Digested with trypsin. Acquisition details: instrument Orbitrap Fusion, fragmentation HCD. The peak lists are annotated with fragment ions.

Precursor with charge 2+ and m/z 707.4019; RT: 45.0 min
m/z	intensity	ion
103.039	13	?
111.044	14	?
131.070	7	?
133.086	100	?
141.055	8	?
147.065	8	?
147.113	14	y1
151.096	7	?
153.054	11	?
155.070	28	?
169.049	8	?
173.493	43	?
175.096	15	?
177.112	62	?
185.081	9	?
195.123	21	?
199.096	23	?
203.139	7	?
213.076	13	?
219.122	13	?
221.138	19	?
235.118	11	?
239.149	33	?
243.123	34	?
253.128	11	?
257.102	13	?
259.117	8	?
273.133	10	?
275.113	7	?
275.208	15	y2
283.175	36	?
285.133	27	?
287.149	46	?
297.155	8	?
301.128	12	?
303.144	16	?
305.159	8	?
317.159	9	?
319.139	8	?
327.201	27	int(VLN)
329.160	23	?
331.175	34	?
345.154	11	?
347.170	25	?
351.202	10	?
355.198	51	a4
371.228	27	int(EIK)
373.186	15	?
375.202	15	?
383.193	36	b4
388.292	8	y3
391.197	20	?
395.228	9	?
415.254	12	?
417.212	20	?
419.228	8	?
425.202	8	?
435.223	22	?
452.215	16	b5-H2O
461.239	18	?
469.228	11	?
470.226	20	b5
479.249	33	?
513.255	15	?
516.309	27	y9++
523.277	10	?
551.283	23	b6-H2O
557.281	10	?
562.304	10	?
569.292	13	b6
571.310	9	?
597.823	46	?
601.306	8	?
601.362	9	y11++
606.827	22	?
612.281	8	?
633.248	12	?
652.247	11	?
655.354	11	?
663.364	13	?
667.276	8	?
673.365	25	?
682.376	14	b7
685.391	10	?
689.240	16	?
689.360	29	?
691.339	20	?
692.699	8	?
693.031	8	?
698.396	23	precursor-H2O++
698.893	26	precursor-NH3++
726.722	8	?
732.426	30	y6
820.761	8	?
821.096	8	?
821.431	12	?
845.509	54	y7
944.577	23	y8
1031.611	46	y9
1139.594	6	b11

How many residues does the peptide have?
It has 13 residues.

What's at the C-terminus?
Lysine, K.

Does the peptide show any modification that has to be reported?
Yes: cyclisation to pyroglutamate on the N-terminus.

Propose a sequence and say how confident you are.
(-17.03)-QTGISVLNTEIKK
Conf.: firm, 99%

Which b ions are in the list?
b4, b5, b6, b7 and b11.

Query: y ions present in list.
y1, y2, y3, y6, y7, y8, y9 and y11.